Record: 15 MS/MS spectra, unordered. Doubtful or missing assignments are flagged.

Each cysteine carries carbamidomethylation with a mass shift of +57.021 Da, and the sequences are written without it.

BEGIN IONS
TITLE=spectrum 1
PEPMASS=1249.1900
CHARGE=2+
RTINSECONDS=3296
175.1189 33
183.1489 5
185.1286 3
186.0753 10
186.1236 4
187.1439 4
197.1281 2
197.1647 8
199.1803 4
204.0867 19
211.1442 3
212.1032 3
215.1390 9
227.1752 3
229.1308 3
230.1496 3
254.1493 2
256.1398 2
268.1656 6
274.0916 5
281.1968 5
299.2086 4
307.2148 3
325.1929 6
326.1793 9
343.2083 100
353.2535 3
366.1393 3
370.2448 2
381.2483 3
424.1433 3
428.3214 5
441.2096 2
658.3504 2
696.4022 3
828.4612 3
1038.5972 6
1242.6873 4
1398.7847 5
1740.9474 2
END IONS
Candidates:
1) KTLIAN[+0.9840]DGTALGVGFPIGITVDPAR (about even, 50%)
2) KTLIANDGTALGVGFPIGITVDPAR with an M+1 precursor (about even, 40%)
The extra dalton could be deamidation or an isotope peak.
Neutral mass: 2496.365 Da
Fragment assignments, taking the likeliest candidate: [(175.12, "y1"), (343.21, "y3"), (658.35, "y6"), (828.46, "y8"), (1038.60, "y10"), (1242.69, "y12"), (1398.78, "y14"), (1740.95, "y18"), (230.15, "b2"), (229.13, "y2-NH3"), (326.18, "y3-NH3"), (441.21, "y4-NH3"), (183.15, "int(PI-CO)"), (185.13, "int(IA)"), (187.14, "int(TL-CO)"), (197.13, "int(TL-H2O)"), (199.18, "int(LI-CO)"), (211.14, "int(PI)"), (215.14, "int(TL)"), (227.18, "int(LI)"), (268.17, "int(PIG)"), (381.25, "int(PIGI)")]

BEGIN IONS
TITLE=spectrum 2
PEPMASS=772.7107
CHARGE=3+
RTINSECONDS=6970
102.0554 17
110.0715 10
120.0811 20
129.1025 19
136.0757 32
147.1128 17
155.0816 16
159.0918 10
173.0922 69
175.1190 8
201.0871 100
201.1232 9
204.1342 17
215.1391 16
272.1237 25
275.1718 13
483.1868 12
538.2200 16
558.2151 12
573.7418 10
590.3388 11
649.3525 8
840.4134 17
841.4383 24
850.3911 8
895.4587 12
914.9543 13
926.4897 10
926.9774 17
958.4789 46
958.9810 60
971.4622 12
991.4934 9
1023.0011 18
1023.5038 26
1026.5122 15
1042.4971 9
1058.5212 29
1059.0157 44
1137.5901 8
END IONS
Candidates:
1) AEAEAWYQ[+0.9840]TKYEELQVTAGK (more likely than not, 80%)
2) AEAEAWYQTKYEELQ[+0.9840]VTAGK (less likely, 10%)
The peaks do not settle the modification site.
Neutral mass: 2315.110 Da
Fragment assignments, taking the likeliest candidate: [(147.11, "y1"), (204.13, "y2"), (275.17, "y3"), (1137.59, "y10"), (958.48, "y16++"), (1023.00, "y17++"), (1058.52, "y18++"), (201.09, "b2"), (272.12, "b3"), (129.10, "y1-H2O"), (173.09, "a2"), (201.12, "int(VT)"), (102.06, "imm. E"), (136.08, "imm. Y"), (159.09, "imm. W"), (958.98, "y16++ 13C"), (1023.50, "y17++ 13C"), (1059.02, "y18++ 13C")]

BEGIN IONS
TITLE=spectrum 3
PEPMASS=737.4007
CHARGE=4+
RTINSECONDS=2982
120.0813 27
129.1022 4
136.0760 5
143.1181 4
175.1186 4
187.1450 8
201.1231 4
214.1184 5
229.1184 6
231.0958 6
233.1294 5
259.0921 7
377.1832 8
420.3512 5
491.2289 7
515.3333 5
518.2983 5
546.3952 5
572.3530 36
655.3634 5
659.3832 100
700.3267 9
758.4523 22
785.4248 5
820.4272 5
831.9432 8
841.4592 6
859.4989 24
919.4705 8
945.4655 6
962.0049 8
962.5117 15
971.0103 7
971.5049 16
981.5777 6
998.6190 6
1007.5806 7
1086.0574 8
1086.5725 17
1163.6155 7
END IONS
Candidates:
1) EEVEGRPPIGVKFEIPYFTVSGIQVR (highly likely, 90%)
Molecular formula: C136H212N34O39
Intensity explained: 73%
Bonds covered: 10 of 25
Neutral mass: 2945.574 Da
Fragment assignments: [(175.12, "y1"), (515.33, "y4"), (572.35, "y5"), (659.38, "y6"), (758.45, "y7"), (859.50, "y8"), (259.09, "b2"), (700.33, "b6"), (1163.62, "b11"), (971.01, "b17++"), (831.94, "b15-H2O++"), (962.00, "b17-H2O++"), (1086.06, "b19-H2O++"), (231.10, "a2"), (201.12, "int(TV)"), (229.12, "int(EV)"), (518.30, "int(KFEI)"), (120.08, "imm. F"), (136.08, "imm. Y"), (962.51, "b17-H2O++ 13C"), (971.50, "b17++ 13C")]

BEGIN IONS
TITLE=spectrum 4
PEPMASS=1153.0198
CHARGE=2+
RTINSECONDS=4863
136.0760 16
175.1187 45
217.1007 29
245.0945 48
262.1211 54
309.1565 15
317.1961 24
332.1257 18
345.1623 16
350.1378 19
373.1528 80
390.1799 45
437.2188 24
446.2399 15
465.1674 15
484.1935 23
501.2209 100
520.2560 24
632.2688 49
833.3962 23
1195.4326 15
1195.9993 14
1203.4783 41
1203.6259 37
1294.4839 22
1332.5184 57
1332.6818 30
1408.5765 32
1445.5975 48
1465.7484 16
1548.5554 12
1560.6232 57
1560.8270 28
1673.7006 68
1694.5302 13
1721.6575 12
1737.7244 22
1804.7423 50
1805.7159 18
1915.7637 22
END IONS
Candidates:
1) [+42.0106]-MAQQMLDLEEQLEEEEAAR (highly likely, 90%)
Molecular formula: C94H153N25O38S2
Intensity explained: 29%
Bonds covered: 6 of 18
Neutral mass: 2304.025 Da
Fragment assignments: [(175.12, "y1"), (317.20, "y3"), (446.24, "y4"), (245.09, "b2"), (373.15, "b3"), (501.22, "b4"), (484.19, "b4-NH3"), (217.10, "a2"), (345.16, "a3")]

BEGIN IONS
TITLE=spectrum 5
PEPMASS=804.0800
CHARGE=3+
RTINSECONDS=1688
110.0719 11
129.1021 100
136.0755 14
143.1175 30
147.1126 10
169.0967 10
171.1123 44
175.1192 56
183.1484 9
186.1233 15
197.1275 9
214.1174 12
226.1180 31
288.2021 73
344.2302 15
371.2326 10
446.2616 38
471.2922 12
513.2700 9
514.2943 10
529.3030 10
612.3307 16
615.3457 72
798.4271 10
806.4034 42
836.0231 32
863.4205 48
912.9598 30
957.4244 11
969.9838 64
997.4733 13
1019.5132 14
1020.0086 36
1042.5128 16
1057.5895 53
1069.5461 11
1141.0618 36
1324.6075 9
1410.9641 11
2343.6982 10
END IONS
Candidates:
1) KGSVVNVNPTNTRPQSDTPEIR with an M+1 precursor (more likely than not, 80%)
2) KGSVVN[+0.9840]VNPTNTRPQSDTPEIR (less likely, 10%)
The extra dalton could be deamidation or an isotope peak.
Neutral mass: 2409.218 Da (M+1 peak)
Fragment assignments, taking the likeliest candidate: [(175.12, "y1"), (288.20, "y2"), (514.29, "y4"), (615.35, "y5"), (1042.51, "y9"), (806.40, "y14++"), (863.42, "y15++"), (912.96, "y16++"), (969.98, "y17++"), (1019.51, "y18++"), (1141.06, "y21++"), (186.12, "b2"), (471.29, "b5"), (169.10, "b2-NH3"), (214.12, "int(VN)"), (226.12, "int(PQ)"), (1020.01, "y18++ 13C")]

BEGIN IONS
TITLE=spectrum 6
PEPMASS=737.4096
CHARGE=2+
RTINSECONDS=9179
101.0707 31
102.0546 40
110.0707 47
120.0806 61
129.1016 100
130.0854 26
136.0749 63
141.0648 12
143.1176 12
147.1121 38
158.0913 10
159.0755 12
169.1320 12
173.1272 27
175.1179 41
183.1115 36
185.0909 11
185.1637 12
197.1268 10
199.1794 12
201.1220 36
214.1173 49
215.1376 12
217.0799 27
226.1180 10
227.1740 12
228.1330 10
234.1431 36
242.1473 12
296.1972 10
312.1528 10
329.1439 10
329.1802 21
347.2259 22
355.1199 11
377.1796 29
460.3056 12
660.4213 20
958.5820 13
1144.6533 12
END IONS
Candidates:
1) LSEN[+0.9840]AGIQSLLLSK (almost certain, 98%)
Molecular formula: C64H112N16O23
Intensity explained: 50%
Bonds covered: 8 of 13
Neutral mass: 1472.805 Da
Fragment assignments: [(147.11, "y1"), (234.14, "y2"), (347.23, "y3"), (460.31, "y4"), (660.42, "y6"), (958.58, "y9"), (1144.65, "y11"), (201.12, "b2"), (129.10, "y1-H2O"), (130.09, "y1-NH3"), (183.11, "b2-H2O"), (312.15, "b3-H2O"), (173.13, "a2"), (242.15, "int(AGI)"), (329.18, "int(IQS)"), (101.07, "imm. Q"), (102.05, "imm. E")]

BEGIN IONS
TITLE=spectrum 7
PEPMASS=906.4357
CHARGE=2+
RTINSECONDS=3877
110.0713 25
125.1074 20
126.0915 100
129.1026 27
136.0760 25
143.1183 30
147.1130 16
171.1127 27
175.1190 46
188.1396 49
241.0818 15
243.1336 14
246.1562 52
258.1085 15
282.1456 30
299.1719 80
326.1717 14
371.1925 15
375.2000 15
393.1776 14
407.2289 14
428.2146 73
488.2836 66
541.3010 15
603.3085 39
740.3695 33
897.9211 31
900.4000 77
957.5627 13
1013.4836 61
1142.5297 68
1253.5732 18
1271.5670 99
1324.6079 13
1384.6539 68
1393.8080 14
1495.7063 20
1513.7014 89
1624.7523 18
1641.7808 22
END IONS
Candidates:
1) [+42.0106]-KQELEEICHDLEAR (almost certain, 99%)
Molecular formula: C75H122N22O28S
Intensity explained: 72%
Bonds covered: 13 of 13
Neutral mass: 1810.857 Da
Fragment assignments: [(175.12, "y1"), (246.16, "y2"), (375.20, "y3"), (488.28, "y4"), (603.31, "y5"), (740.37, "y6"), (900.40, "y7"), (1013.48, "y8"), (1142.53, "y9"), (1271.57, "y10"), (1384.65, "y11"), (1513.70, "y12"), (171.11, "b1"), (299.17, "b2"), (428.21, "b3"), (541.30, "b4"), (282.15, "b2-NH3"), (143.12, "a1"), (897.92, "p-NH3++"), (243.13, "int(EL)"), (258.11, "int(QE)"), (371.19, "int(QEL)"), (110.07, "imm. H")]

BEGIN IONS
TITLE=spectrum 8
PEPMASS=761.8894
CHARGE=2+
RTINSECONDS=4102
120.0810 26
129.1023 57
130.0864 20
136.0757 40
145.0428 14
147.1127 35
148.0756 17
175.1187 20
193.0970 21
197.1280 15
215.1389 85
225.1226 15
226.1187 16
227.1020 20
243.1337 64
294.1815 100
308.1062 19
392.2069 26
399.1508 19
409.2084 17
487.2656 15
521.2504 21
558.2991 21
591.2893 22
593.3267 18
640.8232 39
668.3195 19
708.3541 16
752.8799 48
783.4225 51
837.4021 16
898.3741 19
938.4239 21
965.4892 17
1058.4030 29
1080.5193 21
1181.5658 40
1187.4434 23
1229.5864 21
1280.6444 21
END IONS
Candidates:
1) EIVTDKEDALDFK (about even, 55%)
2) EIVTDKQ[+0.9840]DALDFK (less likely, 35%)
Different peptides fit this precursor.
Neutral mass: 1521.764 Da
Fragment assignments, taking the likeliest candidate: [(147.11, "y1"), (294.18, "y2"), (409.21, "y3"), (593.33, "y5"), (708.35, "y6"), (837.40, "y7"), (965.49, "y8"), (1080.52, "y9"), (1181.57, "y10"), (591.29, "y10++"), (1280.64, "y11"), (640.82, "y11++"), (243.13, "b2"), (1229.59, "b11"), (129.10, "y1-H2O"), (130.09, "y1-NH3"), (225.12, "b2-H2O"), (215.14, "a2"), (752.88, "p-H2O++"), (120.08, "imm. F")]

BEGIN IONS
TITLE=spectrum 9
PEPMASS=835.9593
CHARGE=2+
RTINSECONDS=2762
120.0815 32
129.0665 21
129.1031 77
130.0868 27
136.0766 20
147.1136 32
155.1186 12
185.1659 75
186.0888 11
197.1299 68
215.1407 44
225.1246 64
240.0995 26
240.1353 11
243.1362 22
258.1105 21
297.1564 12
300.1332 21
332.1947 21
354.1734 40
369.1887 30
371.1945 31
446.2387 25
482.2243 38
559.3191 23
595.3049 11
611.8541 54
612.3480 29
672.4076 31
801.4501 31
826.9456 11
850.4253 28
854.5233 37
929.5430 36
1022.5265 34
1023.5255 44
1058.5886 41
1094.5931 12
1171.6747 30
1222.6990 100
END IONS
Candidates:
1) [+42.0106]-SIEQLEKELLNGQK (almost certain, 98%)
Molecular formula: C72H123N19O26
Intensity explained: 45%
Bonds covered: 10 of 13
Neutral mass: 1669.904 Da
Fragment assignments: [(147.11, "y1"), (332.19, "y3"), (446.24, "y4"), (559.32, "y5"), (672.41, "y6"), (801.45, "y7"), (929.54, "y8"), (1058.59, "y9"), (1171.67, "y10"), (243.14, "b2"), (129.10, "y1-H2O"), (130.09, "y1-NH3"), (225.12, "b2-H2O"), (482.22, "b4-H2O"), (215.14, "a2"), (826.95, "p-H2O++"), (300.13, "int(NGQ)"), (371.19, "int(IEQ)")]

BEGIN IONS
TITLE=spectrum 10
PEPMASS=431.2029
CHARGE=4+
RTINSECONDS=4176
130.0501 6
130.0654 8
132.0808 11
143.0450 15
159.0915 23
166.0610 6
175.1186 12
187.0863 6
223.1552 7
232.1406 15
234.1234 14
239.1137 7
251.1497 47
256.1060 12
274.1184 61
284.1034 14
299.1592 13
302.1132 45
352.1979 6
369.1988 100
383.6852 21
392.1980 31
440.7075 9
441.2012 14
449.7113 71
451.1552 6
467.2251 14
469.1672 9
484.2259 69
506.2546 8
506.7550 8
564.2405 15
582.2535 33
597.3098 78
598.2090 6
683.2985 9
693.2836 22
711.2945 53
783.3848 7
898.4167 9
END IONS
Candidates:
1) LHTDDELN[+0.9840]WLDHGR (almost certain, 99%)
Molecular formula: C74H108N22O26
Intensity explained: 89%
Bonds covered: 12 of 13
Neutral mass: 1720.782 Da
Fragment assignments: [(175.12, "y1"), (232.14, "y2"), (369.20, "y3"), (484.23, "y4"), (597.31, "y5"), (299.16, "y5++"), (783.38, "y6"), (392.20, "y6++"), (898.42, "y7"), (449.71, "y7++"), (506.25, "y8++"), (251.15, "b2"), (352.20, "b3"), (467.23, "b4"), (582.25, "b5"), (711.29, "b6"), (383.69, "y6-NH3++"), (440.71, "y7-H2O++"), (441.20, "y7-NH3++"), (564.24, "b5-H2O"), (693.28, "b6-H2O"), (223.16, "a2"), (683.30, "a6"), (239.11, "int(HT)"), (274.12, "int(N[+0.9840]W-CO)"), (302.11, "int(N[+0.9840]W)"), (469.17, "int(HTDD)"), (159.09, "imm. W"), (506.76, "y8++ 13C")]

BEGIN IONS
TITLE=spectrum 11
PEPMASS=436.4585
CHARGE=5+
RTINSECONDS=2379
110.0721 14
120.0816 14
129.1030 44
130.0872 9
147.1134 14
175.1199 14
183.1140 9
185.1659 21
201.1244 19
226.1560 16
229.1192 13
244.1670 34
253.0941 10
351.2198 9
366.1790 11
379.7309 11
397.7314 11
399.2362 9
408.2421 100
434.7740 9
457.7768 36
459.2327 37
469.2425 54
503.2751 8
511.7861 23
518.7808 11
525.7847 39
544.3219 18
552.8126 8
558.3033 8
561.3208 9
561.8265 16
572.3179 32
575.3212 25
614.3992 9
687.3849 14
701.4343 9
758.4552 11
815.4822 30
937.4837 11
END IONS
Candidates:
1) MDKAKIHDIVLVGGSTRIPK (highly likely, 90%)
Molecular formula: C96H168N28O27S
Intensity explained: 47%
Bonds covered: 8 of 19
Neutral mass: 2177.256 Da
Fragment assignments: [(147.11, "y1"), (244.17, "y2"), (614.40, "y5"), (701.43, "y6"), (351.22, "y6++"), (758.46, "y7"), (379.73, "y7++"), (815.48, "y8"), (408.24, "y8++"), (457.78, "y9++"), (687.38, "b6"), (129.10, "y1-H2O"), (130.09, "y1-NH3"), (226.16, "y2-H2O"), (399.24, "y8-H2O++"), (366.18, "int(IHD)"), (110.07, "imm. H")]

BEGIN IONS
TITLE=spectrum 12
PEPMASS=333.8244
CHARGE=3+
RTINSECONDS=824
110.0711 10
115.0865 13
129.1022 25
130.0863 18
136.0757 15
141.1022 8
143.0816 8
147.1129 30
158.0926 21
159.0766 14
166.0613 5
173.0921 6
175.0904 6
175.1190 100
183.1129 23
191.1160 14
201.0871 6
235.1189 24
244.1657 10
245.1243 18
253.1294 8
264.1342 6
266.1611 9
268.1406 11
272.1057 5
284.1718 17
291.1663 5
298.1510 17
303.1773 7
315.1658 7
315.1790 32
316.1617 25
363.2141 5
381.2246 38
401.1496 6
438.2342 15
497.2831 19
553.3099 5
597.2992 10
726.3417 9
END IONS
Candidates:
1) MAAETDPHK (almost certain, 99%)
Molecular formula: C41H66N12O15S
Intensity explained: 30%
Bonds covered: 5 of 8
Neutral mass: 998.451 Da
Fragment assignments: [(147.11, "y1"), (284.17, "y2"), (381.22, "y3"), (191.12, "y3++"), (597.30, "y5"), (726.34, "y6"), (129.10, "y1-H2O"), (130.09, "y1-NH3"), (266.16, "y2-H2O"), (363.21, "y3-H2O"), (175.09, "a2"), (110.07, "imm. H")]

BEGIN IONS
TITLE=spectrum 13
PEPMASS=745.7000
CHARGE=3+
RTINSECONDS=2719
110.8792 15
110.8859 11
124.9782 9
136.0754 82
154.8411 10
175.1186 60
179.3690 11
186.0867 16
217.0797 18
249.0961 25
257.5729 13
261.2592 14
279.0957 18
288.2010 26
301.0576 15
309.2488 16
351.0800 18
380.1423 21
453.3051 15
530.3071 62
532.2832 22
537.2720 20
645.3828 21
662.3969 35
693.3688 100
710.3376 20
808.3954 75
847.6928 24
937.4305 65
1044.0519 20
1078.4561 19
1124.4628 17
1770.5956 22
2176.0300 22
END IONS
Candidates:
1) QHLLGLYDTAGQEDYNQLR with an M+1 precursor (highly likely, 90%)
Molecular formula: C97H148N28O33
Intensity explained: 68%
Bonds covered: 7 of 18
Neutral mass: 2234.078 Da (M+1 peak)
Fragment assignments: [(175.12, "y1"), (288.20, "y2"), (530.31, "y4"), (693.37, "y5"), (808.40, "y6"), (937.43, "y7"), (662.40, "b6"), (249.10, "b2-NH3"), (532.28, "b5-NH3"), (645.38, "b6-NH3"), (186.09, "int(GQ)"), (217.08, "int(DT)"), (279.10, "int(YD)"), (380.14, "int(YDT)"), (136.08, "imm. Y")]

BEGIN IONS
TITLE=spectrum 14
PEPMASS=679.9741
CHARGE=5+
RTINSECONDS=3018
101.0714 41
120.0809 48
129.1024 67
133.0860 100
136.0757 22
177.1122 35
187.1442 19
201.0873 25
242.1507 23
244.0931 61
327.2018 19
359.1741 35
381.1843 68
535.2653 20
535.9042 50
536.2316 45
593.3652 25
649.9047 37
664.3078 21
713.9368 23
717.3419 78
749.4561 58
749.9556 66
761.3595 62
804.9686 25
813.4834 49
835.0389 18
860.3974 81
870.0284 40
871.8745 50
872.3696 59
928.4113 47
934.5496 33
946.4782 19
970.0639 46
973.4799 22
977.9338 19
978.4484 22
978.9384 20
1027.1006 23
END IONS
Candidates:
1) KLDGETTDLQDQIAELQAQIDELKLQLAKK (highly likely, 90%)
Molecular formula: C147H251N39O52
Intensity explained: 39%
Bonds covered: 10 of 29
Neutral mass: 3394.834 Da
Fragment assignments: [(593.37, "y10++"), (649.90, "y11++"), (713.94, "y12++"), (749.46, "y13++"), (813.48, "y14++"), (870.03, "y15++"), (934.55, "y16++"), (970.06, "y17++"), (860.40, "b8"), (973.48, "b9"), (129.10, "y1-H2O"), (804.97, "y14-NH3++"), (664.31, "b12-NH3++"), (101.07, "imm. Q"), (749.96, "y13++ 13C")]

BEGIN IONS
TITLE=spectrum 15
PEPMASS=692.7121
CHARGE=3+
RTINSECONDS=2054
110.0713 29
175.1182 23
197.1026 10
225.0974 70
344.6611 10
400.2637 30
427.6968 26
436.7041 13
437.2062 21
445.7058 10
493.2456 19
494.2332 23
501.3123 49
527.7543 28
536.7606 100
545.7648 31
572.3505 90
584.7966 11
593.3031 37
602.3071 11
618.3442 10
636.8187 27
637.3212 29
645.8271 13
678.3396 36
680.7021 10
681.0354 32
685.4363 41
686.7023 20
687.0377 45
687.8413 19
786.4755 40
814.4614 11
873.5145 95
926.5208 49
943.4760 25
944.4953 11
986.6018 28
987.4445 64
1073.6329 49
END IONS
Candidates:
1) HSPQHTTTLSLSTLATPKR (almost certain, 99%)
Molecular formula: C89H150N28O29
Intensity explained: 76%
Bonds covered: 12 of 18
Neutral mass: 2075.114 Da
Fragment assignments: [(175.12, "y1"), (400.26, "y3"), (501.31, "y4"), (572.35, "y5"), (685.44, "y6"), (786.48, "y7"), (873.51, "y8"), (986.60, "y9"), (1073.63, "y10"), (926.52, "y17++"), (225.10, "b2"), (344.66, "b6++"), (445.71, "b8++"), (545.76, "b10++"), (602.31, "b11++"), (645.83, "b12++"), (436.70, "b8-H2O++"), (493.25, "b9-H2O++"), (536.76, "b10-H2O++"), (593.30, "b11-H2O++"), (636.82, "b12-H2O++"), (637.32, "b12-NH3++"), (687.84, "b13-NH3++"), (197.10, "a2"), (686.70, "p-H2O+++"), (687.04, "p-NH3+++"), (110.07, "imm. H")]

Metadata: Organism of origin: Homo sapiens. The peptides come from proteins digested with trypsin. Note that fragmentation was by HCD.